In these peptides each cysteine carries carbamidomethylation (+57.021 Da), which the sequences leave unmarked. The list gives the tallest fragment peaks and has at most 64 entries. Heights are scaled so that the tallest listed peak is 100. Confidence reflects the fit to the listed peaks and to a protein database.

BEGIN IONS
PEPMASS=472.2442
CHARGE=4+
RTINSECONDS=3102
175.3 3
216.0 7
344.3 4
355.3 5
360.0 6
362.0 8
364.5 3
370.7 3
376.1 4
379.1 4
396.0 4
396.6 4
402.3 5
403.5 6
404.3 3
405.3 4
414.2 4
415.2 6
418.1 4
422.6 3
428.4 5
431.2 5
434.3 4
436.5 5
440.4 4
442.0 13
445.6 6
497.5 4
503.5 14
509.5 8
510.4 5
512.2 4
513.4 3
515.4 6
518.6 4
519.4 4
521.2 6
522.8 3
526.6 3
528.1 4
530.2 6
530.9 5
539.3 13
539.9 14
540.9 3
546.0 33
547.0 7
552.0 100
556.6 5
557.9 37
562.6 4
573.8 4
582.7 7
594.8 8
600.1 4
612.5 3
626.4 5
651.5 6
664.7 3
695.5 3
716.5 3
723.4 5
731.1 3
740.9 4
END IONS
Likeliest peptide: SQQQLHSPGLSPSHSPAK [0.99]
Mods: none
Calculated mass: 1884.9442 Da
Mass error: +1.8 ppm
Share of listed intensity explained: 16%
Cleavages seen: 4 of 17
Source protein: Bassoon presynaptic cytomatrix protein (BSN, E1BMN9)
Taxon: Bos taurus
Measured neutral mass: 1884.948 Da
Peak assignments: b2 216.0; b6++ or y7++ 362.0; y4 402.3; y5 or y11++ 539.3; y16+++ 557.9; y6 626.4; y7 723.4

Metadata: Biological source: Bos taurus. enzyme=trypsin. Fragmentation was carried out by CID, with LTQ Orbitrap as the instrument. Expect fragment mass errors of up to 0.5 m/z.